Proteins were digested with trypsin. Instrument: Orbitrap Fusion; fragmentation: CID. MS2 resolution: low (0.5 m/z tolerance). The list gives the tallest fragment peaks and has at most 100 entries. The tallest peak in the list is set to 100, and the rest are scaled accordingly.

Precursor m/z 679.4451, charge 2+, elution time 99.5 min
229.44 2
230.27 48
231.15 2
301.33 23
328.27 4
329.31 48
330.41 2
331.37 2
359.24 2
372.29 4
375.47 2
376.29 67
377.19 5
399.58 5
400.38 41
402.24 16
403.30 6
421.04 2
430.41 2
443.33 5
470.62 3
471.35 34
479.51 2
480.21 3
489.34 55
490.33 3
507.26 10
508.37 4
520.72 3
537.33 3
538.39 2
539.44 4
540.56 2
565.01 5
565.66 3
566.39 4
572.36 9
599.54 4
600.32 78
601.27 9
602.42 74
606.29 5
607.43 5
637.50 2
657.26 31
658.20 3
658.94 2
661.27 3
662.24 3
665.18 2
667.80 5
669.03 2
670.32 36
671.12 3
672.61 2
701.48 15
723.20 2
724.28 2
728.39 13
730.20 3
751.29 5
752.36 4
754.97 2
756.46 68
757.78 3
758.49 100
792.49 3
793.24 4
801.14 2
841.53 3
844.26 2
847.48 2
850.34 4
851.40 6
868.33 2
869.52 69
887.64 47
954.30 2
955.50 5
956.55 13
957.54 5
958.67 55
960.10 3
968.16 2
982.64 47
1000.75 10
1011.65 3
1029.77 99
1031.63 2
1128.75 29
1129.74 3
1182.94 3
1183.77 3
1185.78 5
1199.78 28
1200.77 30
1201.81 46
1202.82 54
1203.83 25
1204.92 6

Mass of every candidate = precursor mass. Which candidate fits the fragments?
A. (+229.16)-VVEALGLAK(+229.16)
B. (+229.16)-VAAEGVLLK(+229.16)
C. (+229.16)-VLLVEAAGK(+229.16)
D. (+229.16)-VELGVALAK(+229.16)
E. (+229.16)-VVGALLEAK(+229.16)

B fits best.

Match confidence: 99%
Interpreted peaks:
  376.29 y1
  489.34 y2
  602.42 y3
  701.48 y4
  758.49 y5
  887.64 y6
  958.67 y7
  1029.77 y8
  329.31 b1
  400.38 b2
  471.35 b3
  600.32 b4
  657.26 b5
  756.46 b6
  869.52 b7
  982.64 b8
  1011.65 y8-H2O
  301.33 a1
  372.29 a2
  443.33 a3
  572.36 a4
  728.39 a6
  841.53 a7
  670.32 precursor-H2O²⁺
  377.19 y1 iso1
  490.33 y2 iso1
  601.27 b4 iso1
  658.20 b5 iso1